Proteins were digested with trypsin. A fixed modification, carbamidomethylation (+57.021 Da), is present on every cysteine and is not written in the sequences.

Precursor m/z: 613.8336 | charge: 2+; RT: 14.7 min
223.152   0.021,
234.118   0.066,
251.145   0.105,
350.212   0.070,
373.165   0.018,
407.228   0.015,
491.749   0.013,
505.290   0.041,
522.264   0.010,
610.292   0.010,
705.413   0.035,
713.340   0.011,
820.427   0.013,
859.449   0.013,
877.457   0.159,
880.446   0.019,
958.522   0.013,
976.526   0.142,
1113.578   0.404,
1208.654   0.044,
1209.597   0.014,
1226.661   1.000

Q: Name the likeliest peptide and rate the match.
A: {"IHVGDTVTGTVK": "near certain"}

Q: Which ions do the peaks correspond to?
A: 505.29 = y5+; 705.41 = y7+ +TV; 820.43 = y8+ +D; 877.46 = y9+ +G; 976.53 = y10+ +V; 1113.58 = y11+ +H; 251.15 = b2+ +IH; 350.21 = b3+ +V; 522.26 = b5+ +GD; 880.45 = b9+; 859.45 = y9-H2O+; 958.52 = y10-H2O+; 223.15 = a2+; 1226.66 = prec+